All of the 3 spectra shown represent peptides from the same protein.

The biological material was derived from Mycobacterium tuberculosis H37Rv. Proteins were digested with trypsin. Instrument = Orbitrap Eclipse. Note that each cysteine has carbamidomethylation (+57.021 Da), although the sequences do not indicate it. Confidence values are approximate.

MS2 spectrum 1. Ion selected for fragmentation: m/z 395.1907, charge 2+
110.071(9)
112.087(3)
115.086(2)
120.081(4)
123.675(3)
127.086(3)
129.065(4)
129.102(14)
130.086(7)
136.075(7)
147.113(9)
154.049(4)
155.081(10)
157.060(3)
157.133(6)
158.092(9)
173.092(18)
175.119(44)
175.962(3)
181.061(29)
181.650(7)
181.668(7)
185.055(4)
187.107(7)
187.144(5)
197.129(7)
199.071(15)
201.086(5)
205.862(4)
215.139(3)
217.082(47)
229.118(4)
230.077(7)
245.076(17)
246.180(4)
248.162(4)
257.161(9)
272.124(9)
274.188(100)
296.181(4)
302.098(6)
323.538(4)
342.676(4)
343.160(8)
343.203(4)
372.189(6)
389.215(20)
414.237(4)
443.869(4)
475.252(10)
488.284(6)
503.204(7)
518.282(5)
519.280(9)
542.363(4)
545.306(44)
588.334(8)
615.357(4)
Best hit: DEGVDVR
Confidence: 99%
Annotation:
- imm(R-17), 112.087
- y1-17, 158.092
- y1, 175.119
- a2, 217.082
- b2, 245.076
- y2-17, 257.161
- internal-GVD, 272.124
- y2, 274.188
- b3, 302.098
- y3-17, 372.189
- y3, 389.215
- y4, 488.284
- y5, 545.306

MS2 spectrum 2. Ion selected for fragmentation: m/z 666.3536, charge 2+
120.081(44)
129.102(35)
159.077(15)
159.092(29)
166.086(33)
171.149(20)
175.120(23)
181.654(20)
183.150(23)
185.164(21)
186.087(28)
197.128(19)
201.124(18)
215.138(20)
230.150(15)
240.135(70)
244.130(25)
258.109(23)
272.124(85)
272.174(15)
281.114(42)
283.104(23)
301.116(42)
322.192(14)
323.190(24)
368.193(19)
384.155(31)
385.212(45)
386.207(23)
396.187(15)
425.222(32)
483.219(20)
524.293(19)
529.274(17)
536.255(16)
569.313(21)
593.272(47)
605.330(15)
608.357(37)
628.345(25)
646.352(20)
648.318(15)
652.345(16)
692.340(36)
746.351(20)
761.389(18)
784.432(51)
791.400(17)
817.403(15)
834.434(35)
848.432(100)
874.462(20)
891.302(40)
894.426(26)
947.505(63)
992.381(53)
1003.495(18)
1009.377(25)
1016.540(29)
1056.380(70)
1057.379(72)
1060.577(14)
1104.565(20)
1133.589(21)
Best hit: DGVLVGVVGGGM(+15.99)AGK
Confidence: 99%
Annotation:
- y1-18, 129.102
- a3, 244.130
- b3, 272.124
- b4, 385.212
- y7-64, 529.274
- y6, 536.255
- y7, 593.272
- y8-64, 628.345
- y8, 692.340
- y10-64, 784.432
- y9, 791.400
- y10, 848.432
- y11, 947.505
- y12, 1060.577

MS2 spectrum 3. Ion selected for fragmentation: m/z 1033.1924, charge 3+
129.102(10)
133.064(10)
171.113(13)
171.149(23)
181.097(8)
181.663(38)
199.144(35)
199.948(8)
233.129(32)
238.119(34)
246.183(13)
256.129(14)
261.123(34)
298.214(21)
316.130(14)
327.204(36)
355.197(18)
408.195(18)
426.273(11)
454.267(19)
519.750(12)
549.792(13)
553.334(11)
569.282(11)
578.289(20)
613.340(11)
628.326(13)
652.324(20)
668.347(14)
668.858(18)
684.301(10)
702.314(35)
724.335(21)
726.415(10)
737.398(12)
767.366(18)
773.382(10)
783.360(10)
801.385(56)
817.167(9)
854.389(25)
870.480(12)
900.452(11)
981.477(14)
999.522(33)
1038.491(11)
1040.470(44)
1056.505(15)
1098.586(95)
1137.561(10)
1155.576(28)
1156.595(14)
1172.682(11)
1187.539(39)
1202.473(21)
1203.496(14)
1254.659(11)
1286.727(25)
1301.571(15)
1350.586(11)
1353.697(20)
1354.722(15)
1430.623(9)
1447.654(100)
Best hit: VVVPAM(+15.99)LGTDVPTGVVVPYFWSDQYDVK
Confidence: 99%
Annotation:
- y1-18, 129.102
- internal-LG, 171.113
- a2, 171.149
- b2, 199.144
- internal-PY-28, 233.129
- internal-PTG-18, 238.119
- y2, 246.183
- internal-PTG, 256.129
- internal-PY, 261.123
- b3, 298.214
- internal-PAM(+15.99), 316.130
- internal-VPTG, 355.197
- internal-PYF, 408.195
- internal-PTGVV, 454.267
- internal-PTGVVV, 553.334
- b6, 613.340
- y5, 652.324
- y11^2, 724.335
- b7, 726.415
- y6, 767.366
- y7, 854.389
- b10, 999.522
- y8, 1040.470
- b11, 1098.586
- y9, 1187.539
- y10, 1350.586
- b14, 1353.697
- y11-17, 1430.623
- y11, 1447.654

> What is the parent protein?
Ferredoxin reductase (Rv0688, P95034).

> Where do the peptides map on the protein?
DEGVDVR (208-214), VVVPAMLGTDVPTGVVVPYFWSDQYDVK (312-339), DGVLVGVVGGGMAGK (369-383).

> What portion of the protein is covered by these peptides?
Out of 406 residues, 50; that is 12%.